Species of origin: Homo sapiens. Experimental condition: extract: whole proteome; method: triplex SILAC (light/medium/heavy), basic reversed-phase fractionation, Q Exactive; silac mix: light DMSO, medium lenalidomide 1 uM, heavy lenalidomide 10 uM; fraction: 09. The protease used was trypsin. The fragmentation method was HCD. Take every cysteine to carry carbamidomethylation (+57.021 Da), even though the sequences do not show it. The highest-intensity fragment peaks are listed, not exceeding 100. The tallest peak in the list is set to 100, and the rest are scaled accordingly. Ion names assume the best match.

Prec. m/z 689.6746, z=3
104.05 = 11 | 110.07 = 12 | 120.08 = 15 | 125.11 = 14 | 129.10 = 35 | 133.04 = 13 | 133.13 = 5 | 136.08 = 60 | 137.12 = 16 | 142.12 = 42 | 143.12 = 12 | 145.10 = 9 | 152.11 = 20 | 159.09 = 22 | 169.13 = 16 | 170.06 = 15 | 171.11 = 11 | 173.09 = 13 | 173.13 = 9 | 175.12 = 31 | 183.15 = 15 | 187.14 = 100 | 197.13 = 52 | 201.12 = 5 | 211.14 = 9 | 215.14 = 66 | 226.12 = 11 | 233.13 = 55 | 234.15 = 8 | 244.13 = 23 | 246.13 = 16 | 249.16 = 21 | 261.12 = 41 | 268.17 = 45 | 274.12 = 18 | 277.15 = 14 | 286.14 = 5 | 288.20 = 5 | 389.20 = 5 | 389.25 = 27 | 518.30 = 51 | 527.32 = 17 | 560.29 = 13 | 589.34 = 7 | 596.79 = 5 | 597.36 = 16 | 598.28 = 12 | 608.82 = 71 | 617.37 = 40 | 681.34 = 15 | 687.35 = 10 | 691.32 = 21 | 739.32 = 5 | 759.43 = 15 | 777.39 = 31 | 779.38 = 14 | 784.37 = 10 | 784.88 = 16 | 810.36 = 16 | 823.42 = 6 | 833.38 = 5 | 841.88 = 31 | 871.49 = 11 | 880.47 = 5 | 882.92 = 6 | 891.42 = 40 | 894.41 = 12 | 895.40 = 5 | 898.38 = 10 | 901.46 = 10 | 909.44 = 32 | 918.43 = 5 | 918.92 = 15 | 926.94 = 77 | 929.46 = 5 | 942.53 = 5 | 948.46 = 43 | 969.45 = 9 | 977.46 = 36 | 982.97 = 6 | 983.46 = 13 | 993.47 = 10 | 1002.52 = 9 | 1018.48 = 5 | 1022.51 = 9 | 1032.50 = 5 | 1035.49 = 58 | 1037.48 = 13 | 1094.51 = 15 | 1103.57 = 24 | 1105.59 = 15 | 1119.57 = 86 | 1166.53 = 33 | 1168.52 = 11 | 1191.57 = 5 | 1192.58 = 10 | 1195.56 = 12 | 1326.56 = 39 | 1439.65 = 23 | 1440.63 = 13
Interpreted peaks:
  175.12 y1 +R
  288.20 y2 +L
  389.25 y3 +T
  518.30 y4 +E
  617.37 y5 +V
  777.39 y6 +C
  389.20 y6++
  891.42 y7 +N
  948.46 y8 +G
  1035.49 y9 +S
  1166.53 y10 +M
  1326.56 y11 +C
  1439.65 y12 +L
  784.37 y13++ +K
  841.88 y14++ +D
  926.94 y16++ +AV
  977.46 y17++ +T
  215.14 b2 +LT
  1119.57 b10
  560.29 b10++
  1018.48 y9-NH3
  833.38 y14-NH3++
  882.92 y15-NH3++
  918.43 y16-NH3++
  197.13 b2-H2O
  268.17 b3-H2O
  187.14 a2
  143.12 AV-CO internal
  145.10 TA-CO internal
  171.11 AV internal
  173.09 TA internal
  244.13 DK internal
  246.13 LC-CO internal
  274.12 LC internal
  286.14 AVD internal
  104.05 Imm-M
  133.04 Imm-C(cam)
  784.88 y13++ 13C
Leading candidate: LTAVDKLCMSGNCVETLR, 99%
Formula: C84H147N25O29S3; Calculated monoisotopic mass: 2065.9959 Da; Backbone bonds with an ion: 16 of 17; From protein: PH domain leucine-rich repeat-containing protein phosphatase 1 (PHLPP1, O60346); Protein positions: 782-799; Organism: Homo sapiens; Precursor neutral mass: 2066.002 Da